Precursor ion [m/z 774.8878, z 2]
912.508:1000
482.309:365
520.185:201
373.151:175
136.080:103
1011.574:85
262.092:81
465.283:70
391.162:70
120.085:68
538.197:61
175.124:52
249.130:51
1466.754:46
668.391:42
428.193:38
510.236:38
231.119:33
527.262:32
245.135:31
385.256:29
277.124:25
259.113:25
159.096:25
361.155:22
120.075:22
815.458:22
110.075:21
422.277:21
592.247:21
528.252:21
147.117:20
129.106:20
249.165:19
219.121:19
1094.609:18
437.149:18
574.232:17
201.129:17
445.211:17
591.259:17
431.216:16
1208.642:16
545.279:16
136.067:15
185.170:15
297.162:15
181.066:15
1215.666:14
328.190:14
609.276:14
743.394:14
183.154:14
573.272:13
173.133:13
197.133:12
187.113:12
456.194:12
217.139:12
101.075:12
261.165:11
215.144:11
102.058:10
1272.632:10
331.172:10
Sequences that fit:
* EFNM[Oxidation]VPFWPPIR (99%)
Chemical formula: C75H105N17O17S
Error: +1.0 ppm
Bonds covered: 7 of 11
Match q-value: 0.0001
Protein: 5,6-dihydroxyindole-2-carboxylic acid oxidase (tyrp1b, Q6DGE4)
Protein positions: 428-439
Observed mass: 1547.761 Da
Peak labels:
912.508 → y7
482.309 → y4
520.185 → b4-H2O
373.151 → b3-H2O
1011.574 → y8
465.283 → y4-NH3
391.162 → b3
538.197 → b4
668.391 → y5
385.256 → y3
361.155 → internal-NM[Oxidation]V
815.458 → y6
1094.609 → y9-CH4SO

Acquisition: The sample comes from Danio rerio. Conditions of this sample: material: larval heads. Proteins were subjected to digestion with trypsin. The spectra were recorded on Q Exactive. Peaks come from MaxQuant's processed lists, in which most multiply charged fragments are given as 1+.